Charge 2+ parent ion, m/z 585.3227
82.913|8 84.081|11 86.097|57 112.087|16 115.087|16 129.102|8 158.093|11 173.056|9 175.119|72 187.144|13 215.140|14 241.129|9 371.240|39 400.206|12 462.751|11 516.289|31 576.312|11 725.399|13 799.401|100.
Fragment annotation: 175.119 (y_1 +R), 516.289 (y_5), 799.401 (y_8 +PGE), 400.206 (y_8++), 215.140 (b_2 +LT), 371.240 (b_3 +R), 725.399 (b_7), 462.751 (b_9++ +QA), 158.093 (y_1-NH3), 187.144 (a_2), 576.312 (prec-H2O++), 86.097 (imm(L/I)), 112.087 (imm(R-NH3))
Putative peptide: LTRPGEAQAAR
Estimated confidence: near certain
Modified residues: none | Chemical formula: C48H84N18O16 | Bonds covered: 6 of 10 | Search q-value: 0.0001 | Organism: Myxococcus xanthus | Residues whose order the peaks leave open: L1-T2, P4-E6, Q8-A9

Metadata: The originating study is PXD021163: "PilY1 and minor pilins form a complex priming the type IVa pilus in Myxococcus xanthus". The sample was taken from Myxococcus xanthus DK 1622. Experimental condition: strain: DK1622 derivative. Protein cleavage by trypsin. Spectra from Q Exactive.